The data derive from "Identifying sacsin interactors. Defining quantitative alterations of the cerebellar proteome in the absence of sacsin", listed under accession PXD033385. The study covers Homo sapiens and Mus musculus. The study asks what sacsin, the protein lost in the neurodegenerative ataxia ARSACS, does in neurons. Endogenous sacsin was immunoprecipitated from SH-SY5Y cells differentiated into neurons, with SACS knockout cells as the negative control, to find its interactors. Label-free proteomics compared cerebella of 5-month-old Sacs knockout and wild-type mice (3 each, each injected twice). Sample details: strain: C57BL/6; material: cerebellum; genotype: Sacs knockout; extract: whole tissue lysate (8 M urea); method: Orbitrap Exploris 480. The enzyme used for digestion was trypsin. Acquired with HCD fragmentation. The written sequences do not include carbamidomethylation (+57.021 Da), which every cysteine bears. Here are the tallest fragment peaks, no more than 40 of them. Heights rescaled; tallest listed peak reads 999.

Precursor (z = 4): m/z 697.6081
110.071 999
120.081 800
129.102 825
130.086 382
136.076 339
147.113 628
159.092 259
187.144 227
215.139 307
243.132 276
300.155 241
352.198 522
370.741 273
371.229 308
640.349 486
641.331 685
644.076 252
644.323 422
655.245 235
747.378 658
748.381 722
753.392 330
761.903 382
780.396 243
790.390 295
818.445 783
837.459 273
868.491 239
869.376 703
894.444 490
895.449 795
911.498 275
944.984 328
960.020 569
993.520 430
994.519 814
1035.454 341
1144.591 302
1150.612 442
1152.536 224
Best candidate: TLHWDTDPSVLQLHSDSDLGRGPIK
Probability: 90%
Lower-ranked matches: n/a
Intensity explained: 56% | Bonds covered: 10 of 24 | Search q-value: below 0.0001 | Measured neutral mass: 2786.403 Da | Stretches of unproven order: T1-L2, W4-D7, S9-V10, Q12-L13, S15-D18, L19-I24
Peak annotations: immonium H 110.071, y1-H2O 129.102, y1-NH3 130.086, y1 147.113, immonium W 159.092, a2 187.144, b2 215.139, b3 352.198, y7++ 370.741, y18+++ 640.349, y12++ 641.331, y23++++ 644.076, y23++++ isotope 644.323, y14-NH3++ 753.392, y14++ 761.903, y15++ 818.445, b7 869.376, y17++ 911.498, y18++ 960.020, b9-H2O 1035.454, y11 1144.591, b10 1152.536